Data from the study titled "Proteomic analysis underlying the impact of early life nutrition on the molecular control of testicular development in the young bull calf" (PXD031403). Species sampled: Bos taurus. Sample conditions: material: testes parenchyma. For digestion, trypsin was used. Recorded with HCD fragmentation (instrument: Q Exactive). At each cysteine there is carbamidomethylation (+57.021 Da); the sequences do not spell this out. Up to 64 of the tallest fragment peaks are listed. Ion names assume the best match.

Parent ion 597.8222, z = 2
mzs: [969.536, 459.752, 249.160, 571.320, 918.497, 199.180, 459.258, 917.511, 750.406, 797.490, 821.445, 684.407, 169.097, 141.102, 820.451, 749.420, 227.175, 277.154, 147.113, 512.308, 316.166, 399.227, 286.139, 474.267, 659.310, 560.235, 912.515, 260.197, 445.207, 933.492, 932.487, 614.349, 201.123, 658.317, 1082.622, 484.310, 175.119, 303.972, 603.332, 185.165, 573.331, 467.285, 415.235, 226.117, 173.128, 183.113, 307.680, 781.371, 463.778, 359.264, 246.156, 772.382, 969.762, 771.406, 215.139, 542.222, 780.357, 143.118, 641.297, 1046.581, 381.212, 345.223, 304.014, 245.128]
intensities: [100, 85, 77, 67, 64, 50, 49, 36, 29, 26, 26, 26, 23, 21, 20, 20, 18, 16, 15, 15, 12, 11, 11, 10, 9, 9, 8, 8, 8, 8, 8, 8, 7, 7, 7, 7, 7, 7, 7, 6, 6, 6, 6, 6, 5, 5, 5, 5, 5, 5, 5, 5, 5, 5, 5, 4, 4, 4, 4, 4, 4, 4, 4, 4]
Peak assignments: 147.113 (y1), 260.197 (y2), 359.264 (y3), 603.332 (y5), 750.406 (y6), 821.445 (y7), 918.497 (y8), 459.752 (y8^2+), 277.154 (b2), 249.160 (a2), 316.166 (internal-PAF), 445.207 (internal-PAFE), 560.235 (internal-PAFEN[Deamidated])
Top hit: YLPAFEN[Deamidated]VLK - probable, 95%
Modifications: deamidation on N7
Formula: C58H87N11O16
Calculated monoisotopic mass: 1193.6332 Da
Mass error: -2.8 ppm
Explained intensity: 34%
Bond coverage: 7 of 9
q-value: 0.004
Order taken from the database: Y1-L2, E6-N7